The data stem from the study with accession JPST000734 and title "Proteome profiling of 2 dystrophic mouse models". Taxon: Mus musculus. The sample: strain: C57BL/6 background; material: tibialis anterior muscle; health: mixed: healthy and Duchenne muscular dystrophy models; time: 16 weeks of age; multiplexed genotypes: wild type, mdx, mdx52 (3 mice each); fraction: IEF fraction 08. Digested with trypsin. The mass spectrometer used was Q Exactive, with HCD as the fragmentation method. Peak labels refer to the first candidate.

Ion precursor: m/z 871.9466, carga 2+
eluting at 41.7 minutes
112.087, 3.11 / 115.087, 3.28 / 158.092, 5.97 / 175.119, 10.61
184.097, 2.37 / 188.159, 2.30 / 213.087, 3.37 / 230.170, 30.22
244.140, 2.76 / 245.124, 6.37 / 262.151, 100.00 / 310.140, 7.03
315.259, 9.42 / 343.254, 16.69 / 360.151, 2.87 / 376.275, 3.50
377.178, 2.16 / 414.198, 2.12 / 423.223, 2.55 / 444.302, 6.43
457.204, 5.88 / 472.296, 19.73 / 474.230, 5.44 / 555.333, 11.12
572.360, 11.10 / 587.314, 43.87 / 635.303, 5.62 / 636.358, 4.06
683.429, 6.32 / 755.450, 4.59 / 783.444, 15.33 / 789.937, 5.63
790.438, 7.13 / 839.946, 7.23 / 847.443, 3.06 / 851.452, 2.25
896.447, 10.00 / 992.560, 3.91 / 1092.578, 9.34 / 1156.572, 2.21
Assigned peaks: 175.119 (y1+ +R); 262.151 (y2+ +S); 377.178 (y3+ +D); 474.230 (y4+ +P); 587.314 (y5+ +I); 896.447 (y8+ +PPD); 343.254 (b1+ +[TMT6plex]-L); 472.296 (b2+ +E); 847.443 (b4+ +M[Oxidation]K[Succinyl]); 1156.572 (b7+ +PPD); 158.092 (y1-NH3+); 244.140 (y2-H2O+); 245.124 (y2-NH3+); 360.151 (y3-NH3+); 457.204 (y4-NH3+); 555.333 (b3-CH4SO+); 783.444 (b4-CH4SO+); 1092.578 (b7-CH4SO+); 315.259 (a1+); 444.302 (a2+); 839.946 (p-CH4SO++); 213.087 (internal PD); 310.140 (internal PPD); 423.223 (internal K[Succinyl]PP); 635.303 (internal PPDIPD); 112.087 (imm(R-NH3)); 230.170 (intact tag)
Interpretation: [TMT6plex]-LEM[Oxidation]K[Succinyl]PPDIPDSR - 90%
Molecular formula: C72[13C]4H124N17[15N]O26S
Calculated mass: 1741.8759 Da
Error: +1.6 ppm
Explained intensity: 86%
Bond coverage: 8 of 11
Neutral mass: 1741.879 Da